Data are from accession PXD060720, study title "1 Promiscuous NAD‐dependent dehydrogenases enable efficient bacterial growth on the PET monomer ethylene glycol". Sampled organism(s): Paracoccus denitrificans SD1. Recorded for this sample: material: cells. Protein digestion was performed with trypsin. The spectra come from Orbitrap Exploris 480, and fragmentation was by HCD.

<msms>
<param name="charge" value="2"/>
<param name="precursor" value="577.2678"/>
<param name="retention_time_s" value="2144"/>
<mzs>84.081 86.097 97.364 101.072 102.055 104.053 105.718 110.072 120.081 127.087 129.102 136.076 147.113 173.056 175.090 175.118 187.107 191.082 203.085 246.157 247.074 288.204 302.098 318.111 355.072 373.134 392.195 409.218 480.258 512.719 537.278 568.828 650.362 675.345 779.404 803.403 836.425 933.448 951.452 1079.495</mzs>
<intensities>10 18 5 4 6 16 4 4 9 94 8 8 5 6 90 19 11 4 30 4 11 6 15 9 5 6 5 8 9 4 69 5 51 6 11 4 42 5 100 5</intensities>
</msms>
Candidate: AMDGELGAYAR - firm, 99%
Mods: none | Monoisotopic mass: 1152.5234 Da | Precursor mass error: -2.0 ppm | Intensity explained: 73% | Cleavages seen: 9 of 10 | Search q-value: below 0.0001 | Taxon: Paracoccus denitrificans
Annotation:
951.452  y9
175.090  a2
537.278  y5
650.362  y6
836.425  y8
203.085  b2
175.118  y1
86.097  immonium L/I
104.053  immonium M
302.098  DGE internal
247.074  MD internal
779.404  y7
318.111  b3
480.258  y4
136.076  immonium Y
409.218  y3
173.056  DG internal
102.055  immonium E
933.448  y9-H2O
392.195  y3-NH3
246.157  y2